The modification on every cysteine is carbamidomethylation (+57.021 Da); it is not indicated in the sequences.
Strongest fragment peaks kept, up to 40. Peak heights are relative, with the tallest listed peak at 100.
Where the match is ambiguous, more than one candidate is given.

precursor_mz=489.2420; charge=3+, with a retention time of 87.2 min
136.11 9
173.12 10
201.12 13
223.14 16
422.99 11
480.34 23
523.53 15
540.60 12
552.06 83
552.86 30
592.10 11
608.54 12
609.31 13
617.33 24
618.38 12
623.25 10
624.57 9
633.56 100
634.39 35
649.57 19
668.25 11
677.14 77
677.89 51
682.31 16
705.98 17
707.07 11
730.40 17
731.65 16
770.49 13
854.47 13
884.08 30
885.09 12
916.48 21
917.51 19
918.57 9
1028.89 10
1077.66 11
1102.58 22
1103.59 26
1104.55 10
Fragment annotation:
ion	m/z
y4+	480.34
y5+	617.33
y6+	730.40
y7+	916.48
y8++	523.53
y9+	1102.58
y9++	552.06
y10++	633.56
y11++	677.14
b2+	201.12
a2+	173.12
immonium Y	136.11
y5+ iso1	618.38
Top hit: LSYGEWLHGFEK (99%)
Monoisotopic mass: 1464.7038 Da
Error: +0.3 ppm
Protein's organism: Homo sapiens
Precursor neutral mass: 1464.704 Da
Termini: one end was not made by the enzyme

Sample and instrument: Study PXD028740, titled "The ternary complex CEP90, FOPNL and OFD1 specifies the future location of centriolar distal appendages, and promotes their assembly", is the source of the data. Sample source (organism): Homo sapiens. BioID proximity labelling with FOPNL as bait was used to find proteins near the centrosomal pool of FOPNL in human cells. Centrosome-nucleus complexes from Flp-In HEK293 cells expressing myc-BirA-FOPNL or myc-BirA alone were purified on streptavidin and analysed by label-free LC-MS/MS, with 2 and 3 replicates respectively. Experimental condition: strain: HEK293 Flp-In T-REx; material: centrosome-nucleus complexes; extract: streptavidin pull-down (BioID). The peptides result from digestion with trypsin. The spectra come from Orbitrap Fusion, and fragmentation was by CID. Fragment m/z values are accurate only to about 0.5.